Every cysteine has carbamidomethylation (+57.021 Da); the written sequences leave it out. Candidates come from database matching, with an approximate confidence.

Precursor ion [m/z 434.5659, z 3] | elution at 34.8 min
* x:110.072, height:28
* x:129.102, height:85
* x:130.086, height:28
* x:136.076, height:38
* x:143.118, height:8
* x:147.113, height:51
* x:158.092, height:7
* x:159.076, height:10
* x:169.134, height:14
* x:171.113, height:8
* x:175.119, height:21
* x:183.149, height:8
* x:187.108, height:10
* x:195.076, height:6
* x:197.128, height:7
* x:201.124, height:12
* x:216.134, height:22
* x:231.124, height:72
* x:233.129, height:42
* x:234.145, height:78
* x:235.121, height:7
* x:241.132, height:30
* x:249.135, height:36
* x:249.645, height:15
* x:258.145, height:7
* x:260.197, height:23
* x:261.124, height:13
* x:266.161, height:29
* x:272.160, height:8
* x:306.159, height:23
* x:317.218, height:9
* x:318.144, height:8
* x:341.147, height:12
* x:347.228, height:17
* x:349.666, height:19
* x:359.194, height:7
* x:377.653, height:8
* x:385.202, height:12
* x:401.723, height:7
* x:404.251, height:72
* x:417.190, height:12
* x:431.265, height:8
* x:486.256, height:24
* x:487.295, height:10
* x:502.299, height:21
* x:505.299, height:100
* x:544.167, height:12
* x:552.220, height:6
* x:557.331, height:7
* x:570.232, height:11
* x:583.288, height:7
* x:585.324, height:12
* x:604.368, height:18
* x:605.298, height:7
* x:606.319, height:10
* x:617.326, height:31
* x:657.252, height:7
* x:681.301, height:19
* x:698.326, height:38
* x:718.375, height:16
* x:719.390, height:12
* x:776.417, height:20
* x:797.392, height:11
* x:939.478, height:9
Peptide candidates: {"KHPYGDVTGLSK": 0.99}
Mods: none; Matched intensity: 63%; Backbone bonds with an ion: 10 of 11; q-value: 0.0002
Peak identities: {"110.072": "Imm-H", "129.102": "y1-H2O", "130.086": "y1-NH3", "136.076": "Imm-Y", "143.118": "int(GL-CO)", "147.113": "y1", "159.076": "int(TG)", "171.113": "int(GL)", "201.124": "int(VT)", "216.134": "y2-H2O", "233.129": "int(PY-CO)", "234.145": "y2", "249.135": "b2-NH3", "258.145": "int(VTG)", "261.124": "int(PY)", "266.161": "b2", "272.160": "int(TGL)", "318.144": "int(PYG)", "347.228": "y3", "349.666": "b6^2+", "359.194": "int(TGLS)", "404.251": "y4", "505.299": "y5", "604.368": "y6", "681.301": "b6-NH3", "698.326": "b6", "719.390": "y7", "776.417": "y8", "797.392": "b7", "939.478": "y9"}

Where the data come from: The material is from Segatella baroniae B14. Sample details: strain: B14; material: cells; medium: M2-B. Digestion of the proteins employed trypsin. Precursors were fragmented using HCD; instrument: Q Exactive HF.